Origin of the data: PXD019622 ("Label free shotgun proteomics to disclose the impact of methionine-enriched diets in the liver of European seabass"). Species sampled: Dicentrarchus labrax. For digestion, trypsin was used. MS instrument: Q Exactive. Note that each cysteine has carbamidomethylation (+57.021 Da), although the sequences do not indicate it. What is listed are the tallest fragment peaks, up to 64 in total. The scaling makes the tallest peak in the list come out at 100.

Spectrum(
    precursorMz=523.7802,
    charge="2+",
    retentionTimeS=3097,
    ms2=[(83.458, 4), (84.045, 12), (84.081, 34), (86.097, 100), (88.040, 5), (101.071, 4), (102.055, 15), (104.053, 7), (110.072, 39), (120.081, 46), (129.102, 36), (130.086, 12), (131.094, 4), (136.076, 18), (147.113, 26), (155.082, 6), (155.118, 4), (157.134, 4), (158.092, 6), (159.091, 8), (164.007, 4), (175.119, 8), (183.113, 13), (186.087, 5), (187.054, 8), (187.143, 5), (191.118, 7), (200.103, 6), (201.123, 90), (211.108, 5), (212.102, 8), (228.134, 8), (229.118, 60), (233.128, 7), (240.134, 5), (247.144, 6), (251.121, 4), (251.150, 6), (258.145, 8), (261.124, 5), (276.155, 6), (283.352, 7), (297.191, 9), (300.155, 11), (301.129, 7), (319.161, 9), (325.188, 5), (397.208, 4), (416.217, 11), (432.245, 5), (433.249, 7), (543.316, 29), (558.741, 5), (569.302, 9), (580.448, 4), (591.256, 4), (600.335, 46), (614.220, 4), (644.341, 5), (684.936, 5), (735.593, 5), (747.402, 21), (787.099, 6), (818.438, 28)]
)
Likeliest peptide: VEAFGPGLEK
Reliability: 99%
Could also be: none found
Modifications: none | Elemental formula: C48H75N11O15 | Calculated mass: 1045.5444 Da
Fragment ions:
ion	m/z
y1	147.113
y2	276.155
y5	543.316
y6	600.335
y7	747.402
y8	818.438
b2	229.118
b3	300.155
y1-H2O	129.102
y1-NH3	130.086
y2-H2O	258.145
b2-H2O	211.108
a2	201.123
internal GP	155.082
internal GPG	212.102
internal GPGL	325.188
internal PGLE	397.208
E-H2O immonium	84.045
K-NH3 immonium	84.081
L/I immonium	86.097
E immonium	102.055
F immonium	120.081